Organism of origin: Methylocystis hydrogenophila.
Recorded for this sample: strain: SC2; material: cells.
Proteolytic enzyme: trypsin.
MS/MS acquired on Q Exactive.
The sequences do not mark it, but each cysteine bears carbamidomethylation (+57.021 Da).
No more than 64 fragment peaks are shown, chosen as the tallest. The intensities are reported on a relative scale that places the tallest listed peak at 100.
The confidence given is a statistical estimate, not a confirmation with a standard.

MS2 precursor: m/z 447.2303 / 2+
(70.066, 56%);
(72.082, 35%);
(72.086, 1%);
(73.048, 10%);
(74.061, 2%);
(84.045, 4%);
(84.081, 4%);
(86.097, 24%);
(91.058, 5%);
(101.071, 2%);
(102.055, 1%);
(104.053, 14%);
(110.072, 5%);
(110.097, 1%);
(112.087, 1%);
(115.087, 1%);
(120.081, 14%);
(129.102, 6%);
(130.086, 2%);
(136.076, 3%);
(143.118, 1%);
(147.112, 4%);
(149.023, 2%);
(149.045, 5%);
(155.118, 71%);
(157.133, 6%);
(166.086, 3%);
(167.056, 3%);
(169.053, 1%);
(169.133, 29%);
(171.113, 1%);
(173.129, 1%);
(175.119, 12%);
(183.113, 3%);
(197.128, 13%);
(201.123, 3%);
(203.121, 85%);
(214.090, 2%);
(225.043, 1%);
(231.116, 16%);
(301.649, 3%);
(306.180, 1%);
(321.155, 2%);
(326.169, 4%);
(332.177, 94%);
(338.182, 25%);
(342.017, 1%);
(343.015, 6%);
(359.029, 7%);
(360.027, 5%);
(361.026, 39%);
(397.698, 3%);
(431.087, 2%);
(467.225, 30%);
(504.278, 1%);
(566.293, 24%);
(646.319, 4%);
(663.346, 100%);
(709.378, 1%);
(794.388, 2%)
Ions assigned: y5 (663.346); y5^2 (332.177); a2 (203.121); imm(P) (70.066); imm(V) (72.082); y3 (467.225); internal PV-28 (169.133); y2 (338.182); y4 (566.293); b2 (231.116); imm(M) (104.053); internal PV (197.128); y1 (175.119); imm(E-18) (84.045); internal PVE (326.169); y5-17 (646.319); imm(Y) (136.076); y6^2 (397.698); y2-17 (321.155); y6 (794.388); imm(E) (102.055); imm(R-17) (112.087)
Plausible peptides:
* VMPVEYR, probability 0.99
Modifications: none | Precursor mass error: -1.8 ppm | Intensity explained: 69% | Cleavages seen: 6 of 6 | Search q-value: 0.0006 | Order not shown by the fragments: none